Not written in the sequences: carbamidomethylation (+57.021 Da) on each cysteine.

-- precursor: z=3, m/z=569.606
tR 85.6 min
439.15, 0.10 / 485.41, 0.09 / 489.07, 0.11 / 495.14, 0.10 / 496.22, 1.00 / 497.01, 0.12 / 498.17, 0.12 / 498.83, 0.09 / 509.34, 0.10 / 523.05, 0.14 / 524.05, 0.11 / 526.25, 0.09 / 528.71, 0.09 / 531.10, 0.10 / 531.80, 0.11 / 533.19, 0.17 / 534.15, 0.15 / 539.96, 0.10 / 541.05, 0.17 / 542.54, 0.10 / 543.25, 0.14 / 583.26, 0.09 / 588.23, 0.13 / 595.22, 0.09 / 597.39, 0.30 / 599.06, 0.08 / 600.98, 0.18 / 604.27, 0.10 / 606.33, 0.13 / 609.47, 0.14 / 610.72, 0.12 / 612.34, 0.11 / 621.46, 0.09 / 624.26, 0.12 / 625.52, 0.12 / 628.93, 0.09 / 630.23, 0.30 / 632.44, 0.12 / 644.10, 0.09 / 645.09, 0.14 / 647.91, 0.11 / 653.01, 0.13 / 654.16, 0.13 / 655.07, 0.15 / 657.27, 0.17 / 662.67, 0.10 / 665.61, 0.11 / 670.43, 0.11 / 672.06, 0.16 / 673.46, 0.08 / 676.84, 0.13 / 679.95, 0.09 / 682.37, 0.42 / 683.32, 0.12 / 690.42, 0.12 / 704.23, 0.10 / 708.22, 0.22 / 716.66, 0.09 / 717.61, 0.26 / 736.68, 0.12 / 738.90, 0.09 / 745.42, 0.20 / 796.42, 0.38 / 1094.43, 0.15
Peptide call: AQTFLFTSESVGEGHP, probability 99%
Elemental formula: C76H111N19O26
Theoretical neutral mass: 1705.7948 Da
Intensity explained: 31%
Bond coverage: 6 of 15
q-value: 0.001
Protein's organism: Schizosaccharomyces pombe
Stretches of unproven order: A1-F4, L5-E9, E13-H15
Interpreted peaks:
y4 439.15
y5 496.22
y6 595.22
y7 682.37
y12++ 630.23
b11++ 606.33
b15++ 796.42
b11-H2O++ 597.39
b6-H2O or b13-H2O++ 690.42
y7 13C 683.32

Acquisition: Origin (species): Schizosaccharomyces pombe OY26. Recorded for this sample: strain: oy26; material: whole cell lysate; extract: in-gel digest with AspN. The digestion used Asp-N. Measured on LTQ Orbitrap Elite (CID). Low-resolution MS/MS; allow 0.5 m/z on fragment masses.